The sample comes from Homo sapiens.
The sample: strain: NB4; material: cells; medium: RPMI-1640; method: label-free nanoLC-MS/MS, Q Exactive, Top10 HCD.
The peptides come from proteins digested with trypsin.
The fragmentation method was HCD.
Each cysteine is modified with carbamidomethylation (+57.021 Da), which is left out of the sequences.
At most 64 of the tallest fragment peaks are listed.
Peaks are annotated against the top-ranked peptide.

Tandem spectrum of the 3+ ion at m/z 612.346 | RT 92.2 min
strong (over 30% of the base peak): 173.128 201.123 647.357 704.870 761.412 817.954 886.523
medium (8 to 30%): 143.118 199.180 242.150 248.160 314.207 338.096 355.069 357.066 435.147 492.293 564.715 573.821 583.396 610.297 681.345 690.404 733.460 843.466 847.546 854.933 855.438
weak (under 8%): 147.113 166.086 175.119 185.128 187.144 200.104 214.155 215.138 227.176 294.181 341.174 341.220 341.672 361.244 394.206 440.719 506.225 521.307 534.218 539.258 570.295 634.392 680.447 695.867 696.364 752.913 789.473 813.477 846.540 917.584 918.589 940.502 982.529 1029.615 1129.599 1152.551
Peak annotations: 175.119 -> y1 +R | 843.466 -> y8 | 647.357 -> y11^2 +FFR | 704.870 -> y12^2 +D | 761.412 -> y13^2 +I | 817.954 -> y14^2 +L | 201.123 -> b2 +SL | 314.207 -> b3 +L | 573.821 -> b10^2 | 695.867 -> y12-18^2 | 1129.599 -> b10-17 | 173.128 -> a2 | 199.180 -> LL-28 internal | 227.176 -> LL internal | 696.364 -> y12-18^2+i
Suggested sequence: SLLIDFFRGPTVSNIR 90%
Mods: none; Formula: C84H135N23O23; Bonds covered: 7 of 15; Organism: Homo sapiens; Neutral mass: 1834.016 Da; Order not shown by the fragments: S1-L2, F6-R8, G9-P10, T11-I15